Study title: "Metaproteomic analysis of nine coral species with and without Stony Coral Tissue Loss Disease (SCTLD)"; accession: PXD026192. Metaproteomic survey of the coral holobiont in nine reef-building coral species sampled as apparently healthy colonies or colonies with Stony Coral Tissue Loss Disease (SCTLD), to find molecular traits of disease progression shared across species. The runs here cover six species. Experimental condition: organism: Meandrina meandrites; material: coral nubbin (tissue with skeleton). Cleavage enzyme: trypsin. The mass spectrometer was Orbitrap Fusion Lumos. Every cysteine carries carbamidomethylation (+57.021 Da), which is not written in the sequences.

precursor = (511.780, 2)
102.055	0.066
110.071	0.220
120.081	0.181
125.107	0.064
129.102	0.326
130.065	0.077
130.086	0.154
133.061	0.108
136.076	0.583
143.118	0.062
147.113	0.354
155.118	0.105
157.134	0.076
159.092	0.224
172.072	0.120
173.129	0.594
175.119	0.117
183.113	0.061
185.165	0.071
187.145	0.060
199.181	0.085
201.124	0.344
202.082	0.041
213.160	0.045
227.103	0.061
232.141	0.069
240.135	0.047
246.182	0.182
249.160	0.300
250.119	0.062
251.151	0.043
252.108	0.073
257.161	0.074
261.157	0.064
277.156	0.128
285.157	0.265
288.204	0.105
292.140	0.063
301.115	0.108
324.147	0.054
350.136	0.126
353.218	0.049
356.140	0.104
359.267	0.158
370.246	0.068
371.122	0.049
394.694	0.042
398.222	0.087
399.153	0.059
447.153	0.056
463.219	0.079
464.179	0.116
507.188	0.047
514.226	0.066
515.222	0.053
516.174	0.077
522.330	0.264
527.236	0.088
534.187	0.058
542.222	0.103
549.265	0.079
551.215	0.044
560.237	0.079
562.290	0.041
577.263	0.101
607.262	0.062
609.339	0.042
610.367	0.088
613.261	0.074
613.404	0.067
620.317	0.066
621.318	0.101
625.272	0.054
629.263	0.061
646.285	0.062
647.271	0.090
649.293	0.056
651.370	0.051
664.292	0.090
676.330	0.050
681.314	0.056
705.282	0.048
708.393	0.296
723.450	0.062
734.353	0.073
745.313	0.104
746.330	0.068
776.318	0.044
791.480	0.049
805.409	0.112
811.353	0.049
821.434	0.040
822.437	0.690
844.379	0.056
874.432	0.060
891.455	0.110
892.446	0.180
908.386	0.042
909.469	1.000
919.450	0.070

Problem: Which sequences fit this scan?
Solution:
1. LSNGEYLVK 0.99

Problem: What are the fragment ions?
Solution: 102.055 = Imm-E, 129.102 = y1-H2O, 130.086 = y1-NH3, 136.076 = Imm-Y, 147.113 = y1, 172.072 = int NG, 173.129 = a2, 183.113 = b2-H2O, 185.165 = int LV-CO, 201.124 = b2, 202.082 = int SN, 213.160 = int LV, 246.182 = y2, 249.160 = int YL-CO, 277.156 = int YL, 301.115 = int NGE, 350.136 = int GEY, 359.267 = y3, 463.219 = int GEYL, 464.179 = int NGEY, 522.330 = y4, 646.285 = b6-H2O, 647.271 = b6-NH3, 651.370 = y5, 664.292 = b6, 708.393 = y6, 805.409 = y7-NH3, 822.437 = y7, 891.455 = y8-H2O, 892.446 = y8-NH3, 909.469 = y8

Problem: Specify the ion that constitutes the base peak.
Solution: m/z 909.469 is assigned as y8, that is, the last 8 residues (SNGEYLVK), charge 1+.

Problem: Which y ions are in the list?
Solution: y1, y2, y3, y4, y5, y6, y7 and y8.